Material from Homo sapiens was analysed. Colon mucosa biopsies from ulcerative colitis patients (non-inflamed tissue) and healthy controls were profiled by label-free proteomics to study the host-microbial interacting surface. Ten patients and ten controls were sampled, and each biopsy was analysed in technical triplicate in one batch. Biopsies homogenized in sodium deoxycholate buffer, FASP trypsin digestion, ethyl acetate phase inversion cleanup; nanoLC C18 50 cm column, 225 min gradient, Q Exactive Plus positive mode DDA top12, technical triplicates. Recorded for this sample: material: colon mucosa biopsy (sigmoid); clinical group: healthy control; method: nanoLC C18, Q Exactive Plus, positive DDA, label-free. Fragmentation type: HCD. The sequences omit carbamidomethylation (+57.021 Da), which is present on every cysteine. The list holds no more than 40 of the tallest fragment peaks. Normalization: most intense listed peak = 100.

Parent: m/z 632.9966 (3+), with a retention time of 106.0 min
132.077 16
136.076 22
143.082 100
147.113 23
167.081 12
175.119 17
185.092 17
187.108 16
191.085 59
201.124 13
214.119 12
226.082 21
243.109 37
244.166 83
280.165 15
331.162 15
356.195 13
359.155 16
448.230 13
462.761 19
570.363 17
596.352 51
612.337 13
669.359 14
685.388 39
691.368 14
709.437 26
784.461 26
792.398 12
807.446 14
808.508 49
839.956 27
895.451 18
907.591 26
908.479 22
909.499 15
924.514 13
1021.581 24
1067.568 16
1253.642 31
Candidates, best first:
1) SMPSLKGEGPEVDVNLPK, 0.99
Calculated monoisotopic mass: 1895.9663 Da
Intensity explained: 35%
Precursor neutral mass: 1895.968 Da
Residues whose order the peaks leave open: S1-M2, P3-L5, G7-E8, G9-E11, V14-L16
Annotation: y1 (147.11), a2 (191.09), y2 (244.17), y5 (570.36), int(PSLKGE) (612.34), y6 (685.39), y13++ (691.37), y7 (784.46), y16++ (839.96), y10 (1067.57), y12 (1253.64)